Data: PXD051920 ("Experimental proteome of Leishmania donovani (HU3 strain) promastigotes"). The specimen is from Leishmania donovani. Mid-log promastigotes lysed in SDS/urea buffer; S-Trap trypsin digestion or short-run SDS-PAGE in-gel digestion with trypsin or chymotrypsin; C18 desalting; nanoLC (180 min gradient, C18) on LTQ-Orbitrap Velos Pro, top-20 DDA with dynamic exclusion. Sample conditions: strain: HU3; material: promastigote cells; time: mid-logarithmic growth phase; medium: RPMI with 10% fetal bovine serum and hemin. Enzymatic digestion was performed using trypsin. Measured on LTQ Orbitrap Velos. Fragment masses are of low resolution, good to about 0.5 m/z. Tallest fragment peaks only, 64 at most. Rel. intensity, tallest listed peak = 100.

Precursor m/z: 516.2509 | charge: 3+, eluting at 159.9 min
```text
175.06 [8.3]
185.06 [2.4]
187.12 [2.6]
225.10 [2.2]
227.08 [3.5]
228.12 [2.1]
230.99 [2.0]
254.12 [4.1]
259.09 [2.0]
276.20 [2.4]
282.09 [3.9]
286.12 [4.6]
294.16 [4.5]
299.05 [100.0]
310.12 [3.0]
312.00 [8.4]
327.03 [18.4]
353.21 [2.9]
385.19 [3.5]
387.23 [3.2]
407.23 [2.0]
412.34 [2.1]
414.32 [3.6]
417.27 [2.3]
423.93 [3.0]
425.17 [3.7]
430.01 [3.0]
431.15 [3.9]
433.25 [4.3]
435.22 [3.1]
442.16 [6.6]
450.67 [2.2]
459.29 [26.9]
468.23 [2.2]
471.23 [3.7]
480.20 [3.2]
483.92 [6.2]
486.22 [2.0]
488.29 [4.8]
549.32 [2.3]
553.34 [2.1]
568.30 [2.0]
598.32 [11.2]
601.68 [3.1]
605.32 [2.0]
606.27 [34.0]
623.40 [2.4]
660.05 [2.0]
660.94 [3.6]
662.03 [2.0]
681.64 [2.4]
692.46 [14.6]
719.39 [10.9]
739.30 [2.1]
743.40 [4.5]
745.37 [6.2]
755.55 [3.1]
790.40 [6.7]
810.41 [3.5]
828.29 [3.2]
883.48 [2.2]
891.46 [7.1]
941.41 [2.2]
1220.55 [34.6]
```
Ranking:
- YYDDVTALFFHR - firm
Precursor error: +3.6 ppm | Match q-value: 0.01 | Measured neutral mass: 1545.731 Da | Order taken from the database: D4-V5
Peaks accounted for: 175.06 y1; 312.00 y2; 459.29 y3; 606.27 y4; 719.39 y5; 790.40 y6; 891.46 y7; 553.34 y9(2+); 1220.55 y10; 692.46 y11(2+); 327.03 b2; 828.29 b7; 941.41 b8; 471.23 b8(2+); 294.16 y2-H2O; 739.30 b6-H2O; 299.05 a2